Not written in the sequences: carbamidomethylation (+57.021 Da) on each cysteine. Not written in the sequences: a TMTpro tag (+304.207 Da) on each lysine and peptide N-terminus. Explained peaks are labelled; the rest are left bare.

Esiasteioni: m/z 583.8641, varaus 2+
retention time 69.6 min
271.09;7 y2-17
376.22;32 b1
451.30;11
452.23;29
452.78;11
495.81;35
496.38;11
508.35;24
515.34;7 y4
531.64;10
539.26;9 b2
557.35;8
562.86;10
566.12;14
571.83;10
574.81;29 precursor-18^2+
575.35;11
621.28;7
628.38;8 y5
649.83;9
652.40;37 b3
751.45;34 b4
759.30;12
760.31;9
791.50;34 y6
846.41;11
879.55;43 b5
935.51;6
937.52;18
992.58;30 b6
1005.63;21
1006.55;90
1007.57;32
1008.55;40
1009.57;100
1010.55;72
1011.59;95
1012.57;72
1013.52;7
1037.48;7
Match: AYLVQLR
Confidence: 99%
Monoisotopic mass: 1165.7144 Da; Precursor mass error: -0.6 ppm; Backbone bonds with an ion: 6 of 6; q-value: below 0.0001; Precursor neutral mass: 1165.714 Da; Stretches of unproven order: none

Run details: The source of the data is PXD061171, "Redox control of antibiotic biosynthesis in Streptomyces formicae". The sample was prepared from Streptomyces formicae. Sample details: material: whole-cell biomass; medium: SFM agar; time: 5 days growth. Digest: trypsin. Instrument: Orbitrap Eclipse (fragmentation by CID). Fragment masses are of low resolution, good to about 0.5 m/z.